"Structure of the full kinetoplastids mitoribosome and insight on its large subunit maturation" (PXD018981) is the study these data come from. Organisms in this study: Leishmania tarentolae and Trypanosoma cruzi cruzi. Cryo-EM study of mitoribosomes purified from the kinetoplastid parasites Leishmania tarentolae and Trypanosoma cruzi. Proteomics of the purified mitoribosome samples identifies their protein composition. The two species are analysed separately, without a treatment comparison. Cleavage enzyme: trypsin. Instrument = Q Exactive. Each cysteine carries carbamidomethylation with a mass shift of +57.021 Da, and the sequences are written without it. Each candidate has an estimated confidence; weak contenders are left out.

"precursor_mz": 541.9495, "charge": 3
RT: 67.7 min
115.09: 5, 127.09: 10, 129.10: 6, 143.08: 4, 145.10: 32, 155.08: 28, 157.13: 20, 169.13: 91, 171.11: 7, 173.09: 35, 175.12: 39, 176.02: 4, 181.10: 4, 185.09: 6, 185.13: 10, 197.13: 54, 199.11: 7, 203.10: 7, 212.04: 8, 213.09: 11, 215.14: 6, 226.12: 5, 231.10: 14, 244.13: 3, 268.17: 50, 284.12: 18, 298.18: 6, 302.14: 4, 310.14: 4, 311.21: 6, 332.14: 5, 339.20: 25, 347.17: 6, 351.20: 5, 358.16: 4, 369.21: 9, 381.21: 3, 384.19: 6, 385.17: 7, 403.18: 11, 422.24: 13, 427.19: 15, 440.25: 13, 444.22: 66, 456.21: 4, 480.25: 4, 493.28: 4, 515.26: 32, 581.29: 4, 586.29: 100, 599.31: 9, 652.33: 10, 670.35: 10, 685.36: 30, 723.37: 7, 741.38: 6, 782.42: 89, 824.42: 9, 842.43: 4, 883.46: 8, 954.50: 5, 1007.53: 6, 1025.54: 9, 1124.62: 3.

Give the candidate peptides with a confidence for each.
ATETPVAATPVAAPGDR
Reliability: 99%

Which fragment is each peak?
175.12 y1, 347.17 y3, 444.22 y4, 515.26 y5, 586.29 y6, 685.36 y7, 782.42 y8, 883.46 y9, 954.50 y10, 1025.54 y11, 173.09 b2, 302.14 b3, 403.18 b4, 599.31 b6, 670.35 b7, 741.38 b8, 842.43 b9, 427.19 y4-NH3, 1007.53 y11-H2O, 155.08 b2-H2O, 284.12 b3-H2O, 385.17 b4-H2O, 581.29 b6-H2O, 652.33 b7-H2O, 723.37 b8-H2O, 824.42 b9-H2O, 145.10 a2, 115.09 int AA-CO, 143.08 int AA, 169.13 int PV-CO, 171.11 int VA, 181.10 int TP-H2O, 197.13 int PV, 199.11 int TP, 203.10 int TE-CO, 213.09 int TE-H2O, 226.12 int APG, 231.10 int TE, 244.13 int AAT, 268.17 int PVA, 298.18 int TPV, 332.14 int TET, 339.20 int PVAA, 369.21 int TPVA, 440.25 int PVAAT, 493.28 int PVAAPG